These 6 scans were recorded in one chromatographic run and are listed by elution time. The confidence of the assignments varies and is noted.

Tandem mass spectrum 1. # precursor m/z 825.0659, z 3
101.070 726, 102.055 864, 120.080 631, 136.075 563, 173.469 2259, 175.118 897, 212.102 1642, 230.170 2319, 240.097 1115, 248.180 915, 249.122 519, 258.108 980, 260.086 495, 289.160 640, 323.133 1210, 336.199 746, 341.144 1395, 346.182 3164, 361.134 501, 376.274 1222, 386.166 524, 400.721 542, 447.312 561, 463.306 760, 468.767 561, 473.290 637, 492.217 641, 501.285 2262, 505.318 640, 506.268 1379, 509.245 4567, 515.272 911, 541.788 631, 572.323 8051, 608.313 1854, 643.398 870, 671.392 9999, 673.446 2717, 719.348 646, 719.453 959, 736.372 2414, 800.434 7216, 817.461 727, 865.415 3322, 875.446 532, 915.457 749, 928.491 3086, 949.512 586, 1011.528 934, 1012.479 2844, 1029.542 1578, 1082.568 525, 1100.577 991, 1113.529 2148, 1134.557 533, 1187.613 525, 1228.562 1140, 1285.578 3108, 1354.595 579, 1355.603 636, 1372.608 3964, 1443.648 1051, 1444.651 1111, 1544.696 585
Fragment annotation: 175.12 = y1, 289.16 = y3, 346.18 = y4, 509.25 = y5, 608.31 = y6, 736.37 = y7, 865.42 = y8, 1012.48 = y9, 1113.53 = y10, 1228.56 = y11, 1285.58 = y12, 1372.61 = y13, 1443.65 = y14, 1544.70 = y15, 501.29 = b3, 572.32 = b4, 671.39 = b5, 800.43 = b6, 928.49 = b7, 1029.54 = b8, 1100.58 = b9, 1187.61 = b10, 492.22 = y5-NH3, 719.35 = y7-NH3, 1354.60 = y13-H2O, 1011.53 = b8-H2O, 1082.57 = b9-H2O, 473.29 = a3, 643.40 = a5, 240.10 = EQ-H2O internal, 249.12 = TF internal, 258.11 = EQ internal, 260.09 = SGD internal, 361.13 = SGDT internal, 101.07 = Q immonium, 102.06 = E immonium, 120.08 = F immonium, 136.08 = Y immonium, 230.17 = whole tag, 1355.60 = y13-H2O isotope, 1444.65 = y14 isotope
Candidates:
- (tmt)-DGVAVEQTASGDTFEQVYGGGR at M+1, 99%
Mods: a TMT 6/10/11-plex tag on the N-terminus | Monoisotopic mass: 2471.1768 Da | Protein's organism: Chaetomium thermophilum | Observed mass: 2472.176 Da (M+1 peak) | Order taken from the database: D1-V3

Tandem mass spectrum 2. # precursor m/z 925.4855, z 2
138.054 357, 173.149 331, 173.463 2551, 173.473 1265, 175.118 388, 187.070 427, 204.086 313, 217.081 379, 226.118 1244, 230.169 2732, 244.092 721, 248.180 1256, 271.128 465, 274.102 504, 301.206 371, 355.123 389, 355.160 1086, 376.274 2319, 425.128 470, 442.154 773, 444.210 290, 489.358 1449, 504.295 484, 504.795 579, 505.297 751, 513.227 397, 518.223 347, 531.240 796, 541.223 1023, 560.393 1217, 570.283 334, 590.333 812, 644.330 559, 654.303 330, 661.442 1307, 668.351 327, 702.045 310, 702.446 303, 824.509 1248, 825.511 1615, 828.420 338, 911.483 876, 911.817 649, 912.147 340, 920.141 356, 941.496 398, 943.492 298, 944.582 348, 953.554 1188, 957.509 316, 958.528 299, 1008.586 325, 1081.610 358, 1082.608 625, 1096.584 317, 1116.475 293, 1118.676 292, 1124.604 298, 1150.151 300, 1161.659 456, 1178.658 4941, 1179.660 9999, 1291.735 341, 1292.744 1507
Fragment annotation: 376.27 = y1, 489.36 = y2, 560.39 = y3, 661.44 = y4, 824.51 = y5, 953.55 = y6, 1081.61 = y7, 1178.66 = y8, 1291.74 = y9, 217.08 = b2, 274.10 = b3, 442.15 = b5-H2O, 541.22 = b6-H2O, 654.30 = b7-H2O, 244.09 = GEG internal, 355.16 = PQE internal, 518.22 = PQEY internal, 230.17 = whole tag
Candidates:
- SEGEGVLPQEYTALK(tmt), 99%
Mods: a TMT 6/10/11-plex tag on K15 | Monoisotopic mass: 1848.9672 Da | Precursor error: -5.8 ppm | Protein's organism: Chaetomium thermophilum | Observed mass: 1848.956 Da | Order taken from the database: S1-E2, E4-V6

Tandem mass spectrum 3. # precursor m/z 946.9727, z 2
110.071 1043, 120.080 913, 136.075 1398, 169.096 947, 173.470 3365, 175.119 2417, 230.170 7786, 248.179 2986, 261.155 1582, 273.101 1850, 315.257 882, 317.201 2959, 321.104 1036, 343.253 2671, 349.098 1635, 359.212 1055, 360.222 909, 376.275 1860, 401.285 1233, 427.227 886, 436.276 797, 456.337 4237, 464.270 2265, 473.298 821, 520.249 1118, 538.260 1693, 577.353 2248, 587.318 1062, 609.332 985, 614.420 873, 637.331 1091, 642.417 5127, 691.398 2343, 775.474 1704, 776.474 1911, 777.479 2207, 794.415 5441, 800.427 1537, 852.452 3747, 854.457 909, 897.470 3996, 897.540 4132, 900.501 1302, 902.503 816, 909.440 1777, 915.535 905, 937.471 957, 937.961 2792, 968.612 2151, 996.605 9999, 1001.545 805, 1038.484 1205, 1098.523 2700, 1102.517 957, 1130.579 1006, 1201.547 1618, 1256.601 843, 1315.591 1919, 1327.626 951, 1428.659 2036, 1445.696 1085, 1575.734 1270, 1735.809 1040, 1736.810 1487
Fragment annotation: 175.12 = y1, 794.42 = y8, 909.44 = y9, 1038.48 = y10, 1201.55 = y11, 1315.59 = y12, 1428.66 = y13, 1575.73 = y14, 317.20 = b1, 464.27 = b2, 577.35 = b3, 691.40 = b4, 854.46 = b5, 1098.52 = b7, 1256.60 = b9, 1327.63 = b10, 436.28 = a2, 937.47 = prec-H2O^2+, 937.96 = prec-NH3^2+, 120.08 = F immonium, 136.08 = Y immonium, 230.17 = whole tag
Candidates:
- (tmt)-SFLNYEDASAYVAGR at M+1, 99%
Mods: a TMT 6/10/11-plex tag on the N-terminus | Monoisotopic mass: 1890.9315 Da | Protein's organism: Chaetomium thermophilum | Observed mass: 1891.931 Da (M+1 peak) | Order taken from the database: A8-S9, Y11-G14

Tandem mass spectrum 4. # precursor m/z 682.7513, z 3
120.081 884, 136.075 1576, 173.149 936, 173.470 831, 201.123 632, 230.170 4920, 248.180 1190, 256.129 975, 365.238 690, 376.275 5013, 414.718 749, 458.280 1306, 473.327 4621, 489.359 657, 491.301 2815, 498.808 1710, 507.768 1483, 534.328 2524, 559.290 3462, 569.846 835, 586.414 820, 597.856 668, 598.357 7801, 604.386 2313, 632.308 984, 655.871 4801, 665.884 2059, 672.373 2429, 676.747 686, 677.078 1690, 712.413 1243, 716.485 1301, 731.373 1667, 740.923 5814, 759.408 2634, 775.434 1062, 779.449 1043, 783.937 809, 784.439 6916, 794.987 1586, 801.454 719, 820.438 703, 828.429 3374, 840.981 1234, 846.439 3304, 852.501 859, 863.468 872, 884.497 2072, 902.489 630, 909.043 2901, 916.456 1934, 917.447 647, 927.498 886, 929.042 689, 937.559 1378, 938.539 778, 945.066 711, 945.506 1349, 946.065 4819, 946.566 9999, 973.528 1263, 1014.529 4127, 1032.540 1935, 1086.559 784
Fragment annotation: 376.28 = y1, 489.36 = y2, 716.49 = y4, 794.99 = y9^2+, 852.50 = y10^2+, 458.28 = b2, 801.45 = b5, 665.88 = b7^2+, 779.45 = b9^2+, 676.75 = prec-H2O^3+, 677.08 = prec-NH3^3+, 230.17 = whole tag
Candidates:
- (tmt)-LDTLEK(tmt)D(cam)LNLK(tmt), 40%
Observed mass: 2045.232 Da

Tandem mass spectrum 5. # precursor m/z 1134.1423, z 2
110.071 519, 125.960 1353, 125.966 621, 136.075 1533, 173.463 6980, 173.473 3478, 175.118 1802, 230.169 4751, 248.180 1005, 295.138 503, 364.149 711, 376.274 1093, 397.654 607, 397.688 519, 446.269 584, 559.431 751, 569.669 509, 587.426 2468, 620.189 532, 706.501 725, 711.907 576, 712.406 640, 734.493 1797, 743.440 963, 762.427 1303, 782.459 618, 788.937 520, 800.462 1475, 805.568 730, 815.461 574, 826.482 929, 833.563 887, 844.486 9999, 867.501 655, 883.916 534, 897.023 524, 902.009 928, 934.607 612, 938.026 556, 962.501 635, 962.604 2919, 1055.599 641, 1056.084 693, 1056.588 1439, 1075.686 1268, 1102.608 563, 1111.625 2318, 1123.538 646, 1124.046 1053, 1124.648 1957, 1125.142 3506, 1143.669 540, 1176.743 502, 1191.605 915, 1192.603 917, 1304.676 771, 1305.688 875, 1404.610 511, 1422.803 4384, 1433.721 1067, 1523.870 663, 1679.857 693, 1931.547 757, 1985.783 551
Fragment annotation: 175.12 = y1, 446.27 = y4, 743.44 = y7, 844.49 = y8, 1191.61 = y11, 1304.68 = y12, 1433.72 = y13, 1679.86 = y15, 587.43 = b1, 734.49 = b2, 833.56 = b3, 962.60 = b4, 1075.69 = b5, 1176.74 = b6, 1422.80 = b8, 711.91 = b8^2+, 762.43 = b9^2+, 867.50 = b11^2+, 826.48 = y8-H2O, 902.01 = b12-H2O^2+, 938.03 = b13-NH3^2+, 559.43 = a1, 706.50 = a2, 805.57 = a3, 934.61 = a4, 1124.65 = prec-H2O^2+, 1125.14 = prec-NH3^2+, 230.17 = whole tag, 712.41 = b8^2+ isotope, 1192.60 = y11 isotope, 1305.69 = y12 isotope
Candidates:
- (tmt)-K(tmt)FVEITMDTPLSALSR at M+1, 99%
Mods: a TMT 6/10/11-plex tag on the N-terminus and a TMT 6/10/11-plex tag on K1 | Monoisotopic mass: 2265.2808 Da | Protein's organism: Chaetomium thermophilum | Observed mass: 2266.270 Da (M+1 peak) | Order taken from the database: M7-D8, P10-L11, A13-S15

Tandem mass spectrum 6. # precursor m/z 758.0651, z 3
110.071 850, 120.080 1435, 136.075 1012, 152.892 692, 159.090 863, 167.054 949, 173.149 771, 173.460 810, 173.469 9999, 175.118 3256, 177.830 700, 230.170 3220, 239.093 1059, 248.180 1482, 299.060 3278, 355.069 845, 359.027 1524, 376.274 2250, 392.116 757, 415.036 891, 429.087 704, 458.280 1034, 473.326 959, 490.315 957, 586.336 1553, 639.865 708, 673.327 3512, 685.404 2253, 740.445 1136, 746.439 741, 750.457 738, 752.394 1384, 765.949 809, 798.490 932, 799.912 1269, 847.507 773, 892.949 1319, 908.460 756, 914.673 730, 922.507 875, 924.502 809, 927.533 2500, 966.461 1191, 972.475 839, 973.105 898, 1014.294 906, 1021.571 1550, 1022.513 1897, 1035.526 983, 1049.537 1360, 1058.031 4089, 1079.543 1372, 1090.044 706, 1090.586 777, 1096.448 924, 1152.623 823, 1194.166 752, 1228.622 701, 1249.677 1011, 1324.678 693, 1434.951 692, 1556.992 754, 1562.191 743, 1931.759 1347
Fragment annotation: none
Candidates: no reliable match
Observed mass: 2271.173 Da

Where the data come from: Material from Thermochaetoides thermophila was analysed. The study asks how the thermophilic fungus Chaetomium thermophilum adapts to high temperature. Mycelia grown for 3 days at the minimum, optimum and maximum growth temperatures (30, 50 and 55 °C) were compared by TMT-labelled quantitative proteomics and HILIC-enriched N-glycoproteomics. The sample: strain: CGMCC 3.17990; material: mycelium; medium: CCM medium; time: 3 days growth; temperature: 30, 50 and 55 °C mixed in one TMT set; fraction: 5. Digest: trypsin. Peptides were fragmented with HCD and the spectra were recorded on Q Exactive Plus.